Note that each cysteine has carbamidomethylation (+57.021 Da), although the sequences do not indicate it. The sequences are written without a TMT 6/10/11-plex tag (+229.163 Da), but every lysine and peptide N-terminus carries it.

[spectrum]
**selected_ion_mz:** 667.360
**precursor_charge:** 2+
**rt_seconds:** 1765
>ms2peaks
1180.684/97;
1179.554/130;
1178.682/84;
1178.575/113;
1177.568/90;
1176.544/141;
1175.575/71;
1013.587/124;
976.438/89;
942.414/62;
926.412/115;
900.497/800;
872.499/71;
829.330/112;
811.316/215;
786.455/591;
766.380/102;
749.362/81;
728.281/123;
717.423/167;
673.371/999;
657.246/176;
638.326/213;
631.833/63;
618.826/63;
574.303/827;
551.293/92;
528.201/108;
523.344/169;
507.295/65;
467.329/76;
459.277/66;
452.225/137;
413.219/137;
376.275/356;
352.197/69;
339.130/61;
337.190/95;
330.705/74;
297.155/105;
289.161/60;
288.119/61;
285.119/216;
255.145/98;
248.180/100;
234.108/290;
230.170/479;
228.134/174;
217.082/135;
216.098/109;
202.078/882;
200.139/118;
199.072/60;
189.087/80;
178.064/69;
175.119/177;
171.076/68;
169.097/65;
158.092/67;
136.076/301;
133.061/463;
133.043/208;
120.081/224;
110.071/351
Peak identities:
* 133.06 = y1 +N
* 234.11 = y2 +T
* 459.28 = b2 +TQ
* 574.30 = b3 +D
* 673.37 = b4 +V
* 786.46 = b5 +I
* 900.50 = b6 +N
* 1013.59 = b7 +I
* 216.10 = y2-H2O
* 217.08 = y2-NH3
* 872.50 = a6
* 230.17 = intact tag
Assignment: TQDVINISTN (prob. 50%) or TQDVINLSTN (prob. 50%)
Leucine and isoleucine cannot be told apart here.
Neutral mass: 1332.705 Da

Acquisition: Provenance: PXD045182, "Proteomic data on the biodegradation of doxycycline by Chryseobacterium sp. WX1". Material from Chryseobacterium sp. P567 was analysed. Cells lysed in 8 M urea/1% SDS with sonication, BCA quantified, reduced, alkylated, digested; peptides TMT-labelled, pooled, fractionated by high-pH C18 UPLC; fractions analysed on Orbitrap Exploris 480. Conditions of this sample: strain: WX1; material: cells; time: 24 h; medium: doxycycline degradation medium. Digestion enzyme: trypsin. MS instrument: Orbitrap Exploris 480 | fragmentation: HCD.